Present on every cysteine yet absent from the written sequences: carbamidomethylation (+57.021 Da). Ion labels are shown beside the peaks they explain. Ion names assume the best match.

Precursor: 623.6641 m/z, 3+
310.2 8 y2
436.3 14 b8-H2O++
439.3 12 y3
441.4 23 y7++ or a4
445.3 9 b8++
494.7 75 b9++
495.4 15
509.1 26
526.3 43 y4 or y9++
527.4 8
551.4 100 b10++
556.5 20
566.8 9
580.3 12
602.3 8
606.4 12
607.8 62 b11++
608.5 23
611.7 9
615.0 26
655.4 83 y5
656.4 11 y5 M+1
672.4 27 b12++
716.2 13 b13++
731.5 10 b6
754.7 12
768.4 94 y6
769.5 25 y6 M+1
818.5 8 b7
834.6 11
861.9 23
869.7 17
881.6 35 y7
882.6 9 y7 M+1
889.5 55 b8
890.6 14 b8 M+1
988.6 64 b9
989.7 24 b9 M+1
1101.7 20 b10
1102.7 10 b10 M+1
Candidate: (carb)-AVVRDFSAVLLESEYK (prob. 0.70)

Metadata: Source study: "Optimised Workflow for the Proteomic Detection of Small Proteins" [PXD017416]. In terms of species, the sample is from Bacillus subtilis subsp. subtilis str. 168. The sample: strain: 168 trp+; material: cells; extract: Lys-C digest; method: LTQ Orbitrap Elite, CID. Fragmentation was done with CID. Low-resolution MS/MS; allow 0.5 m/z on fragment masses.